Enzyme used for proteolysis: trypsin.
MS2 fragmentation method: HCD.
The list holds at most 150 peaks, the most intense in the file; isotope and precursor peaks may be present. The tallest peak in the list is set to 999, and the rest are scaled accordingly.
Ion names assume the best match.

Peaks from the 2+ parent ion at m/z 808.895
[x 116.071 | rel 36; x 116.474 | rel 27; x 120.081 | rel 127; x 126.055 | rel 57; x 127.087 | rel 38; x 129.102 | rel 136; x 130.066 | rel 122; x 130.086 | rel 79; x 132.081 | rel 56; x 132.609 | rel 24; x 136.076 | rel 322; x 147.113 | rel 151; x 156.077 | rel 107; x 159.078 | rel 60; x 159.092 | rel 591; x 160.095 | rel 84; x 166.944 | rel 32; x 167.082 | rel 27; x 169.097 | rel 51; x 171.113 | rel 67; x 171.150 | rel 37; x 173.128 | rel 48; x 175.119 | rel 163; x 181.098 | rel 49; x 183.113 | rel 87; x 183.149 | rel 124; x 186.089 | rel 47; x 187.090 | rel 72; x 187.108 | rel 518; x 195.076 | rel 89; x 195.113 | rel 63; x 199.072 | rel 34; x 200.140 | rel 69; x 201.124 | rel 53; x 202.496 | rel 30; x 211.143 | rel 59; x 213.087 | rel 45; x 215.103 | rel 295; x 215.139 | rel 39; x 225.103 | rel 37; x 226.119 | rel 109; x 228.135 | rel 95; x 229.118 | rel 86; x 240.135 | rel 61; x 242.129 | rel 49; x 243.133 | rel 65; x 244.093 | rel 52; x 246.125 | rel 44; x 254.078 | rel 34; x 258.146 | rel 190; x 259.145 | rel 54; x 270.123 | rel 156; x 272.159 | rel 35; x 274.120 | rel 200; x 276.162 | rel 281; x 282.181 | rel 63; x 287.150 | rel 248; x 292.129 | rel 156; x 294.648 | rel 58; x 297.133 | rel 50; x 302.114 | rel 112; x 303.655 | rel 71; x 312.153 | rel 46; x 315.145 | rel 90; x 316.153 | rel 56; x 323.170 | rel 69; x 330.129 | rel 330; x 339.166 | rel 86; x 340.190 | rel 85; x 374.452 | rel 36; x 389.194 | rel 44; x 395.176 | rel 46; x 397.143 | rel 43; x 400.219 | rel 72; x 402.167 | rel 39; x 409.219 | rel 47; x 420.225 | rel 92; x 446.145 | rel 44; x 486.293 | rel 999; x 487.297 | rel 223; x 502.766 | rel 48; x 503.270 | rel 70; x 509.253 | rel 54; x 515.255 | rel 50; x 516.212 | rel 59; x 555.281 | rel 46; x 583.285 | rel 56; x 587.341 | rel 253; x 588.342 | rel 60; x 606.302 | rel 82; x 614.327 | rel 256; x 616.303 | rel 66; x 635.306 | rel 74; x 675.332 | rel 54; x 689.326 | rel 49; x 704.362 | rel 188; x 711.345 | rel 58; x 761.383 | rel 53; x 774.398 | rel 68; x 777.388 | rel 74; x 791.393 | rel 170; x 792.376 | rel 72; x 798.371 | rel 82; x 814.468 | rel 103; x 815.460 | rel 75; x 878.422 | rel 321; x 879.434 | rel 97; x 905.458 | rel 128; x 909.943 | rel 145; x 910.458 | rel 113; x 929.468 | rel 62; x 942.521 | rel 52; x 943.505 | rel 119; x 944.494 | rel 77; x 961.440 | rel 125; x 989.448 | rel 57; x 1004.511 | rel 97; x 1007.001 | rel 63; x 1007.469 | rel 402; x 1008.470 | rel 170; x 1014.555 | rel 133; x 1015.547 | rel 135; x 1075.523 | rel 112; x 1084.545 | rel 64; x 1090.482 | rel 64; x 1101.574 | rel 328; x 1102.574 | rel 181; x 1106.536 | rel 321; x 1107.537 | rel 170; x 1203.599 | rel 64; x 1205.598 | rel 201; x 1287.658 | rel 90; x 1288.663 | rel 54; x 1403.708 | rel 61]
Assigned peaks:
147.113 y1
486.293 y4
587.341 y5
814.468 y7
943.505 y8
1014.555 y9
1101.574 y10
1287.658 y11
215.103 b2
330.129 b3
516.212 b4
129.102 y1-H2O
130.086 y1-NH3
258.146 y2-H2O
1084.545 y10-NH3
187.108 a2
340.190 internal-PIE
159.092 immonium W
160.095 immonium W+i
487.297 y4+i
588.342 y5+i
1102.574 y10+i
1288.663 y11+i
Ranked matches: {"DVDWSAENLTPIEK": 0.99}
Formula: C71H109N17O26; Intensity explained: 34%
Probable second peptide in the scan: NPDSLEYYDMLEK (2+, m/z 808.86): y5 635.306, y6 798.371, y7 961.440, y8 1090.482